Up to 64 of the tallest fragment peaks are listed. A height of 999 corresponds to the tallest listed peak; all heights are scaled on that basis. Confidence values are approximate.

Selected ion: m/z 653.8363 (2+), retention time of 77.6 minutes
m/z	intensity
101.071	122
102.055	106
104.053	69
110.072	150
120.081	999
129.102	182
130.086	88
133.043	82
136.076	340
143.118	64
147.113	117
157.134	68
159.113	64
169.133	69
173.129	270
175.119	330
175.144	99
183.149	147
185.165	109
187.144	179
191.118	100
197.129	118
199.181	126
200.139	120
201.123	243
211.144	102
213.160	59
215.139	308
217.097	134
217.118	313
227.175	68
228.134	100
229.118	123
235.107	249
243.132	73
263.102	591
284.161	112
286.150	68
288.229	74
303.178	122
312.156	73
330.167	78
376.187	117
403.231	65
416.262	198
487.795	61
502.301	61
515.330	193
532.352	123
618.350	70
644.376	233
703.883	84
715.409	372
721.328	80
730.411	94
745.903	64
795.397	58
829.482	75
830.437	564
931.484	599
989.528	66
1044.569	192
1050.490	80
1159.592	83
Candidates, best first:
1) FDLTDAEVLQR: secure
Monoisotopic mass: 1305.6565 Da
Bond coverage: 10 of 10
Protein: Uncharacterized protein (GL50803_0017627, A8BW25)
Protein positions: 286-296
Organism: Giardia intestinalis
Neutral mass: 1305.658 Da
Marked peaks: 120.081 is Imm-F; 931.484 is y8; 263.102 is b2; 830.437 is y7; 715.409 is y6; 175.119 is y1; 215.139 is internal-LT; 235.107 is a2; 201.123 is internal-DL-CO; 644.376 is y5; 416.262 is y3; 515.330 is y4; 1044.569 is y9; 187.144 is internal-LT-CO; 229.118 is internal-DL; 303.178 is y2; 101.071 is Imm-Q; 197.129 is internal-LT-H2O; 376.187 is b3; 185.165 is internal-VL-CO; 102.055 is Imm-E; 1159.592 is y10; 330.167 is internal-DLT; 312.156 is internal-DLT-H2O; 286.150 is y2-NH3; 213.160 is internal-VL

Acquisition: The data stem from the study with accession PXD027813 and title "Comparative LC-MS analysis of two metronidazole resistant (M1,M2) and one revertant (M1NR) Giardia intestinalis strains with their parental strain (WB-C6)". Material from Giardia lamblia ATCC 50803 was analysed. Proteomic comparison of two UV-mutagenesis-derived, in vitro selected metronidazole-resistant Giardia intestinalis lines (M1, M2) and a spontaneous sensitive revertant (M1NR) with their parental line WB-C6, to find changes underlying metronidazole resistance. Four replicates per line were grown without metronidazole; M1 was also grown with 20 µM metronidazole. The sample: material: trophozoite cells; medium: TYI-S-33; strain: WB-C6; genotype: parental, metronidazole sensitive. The proteins had been digested by trypsin. For these measurements the instrument was Q Exactive Plus and fragmentation was done by HCD.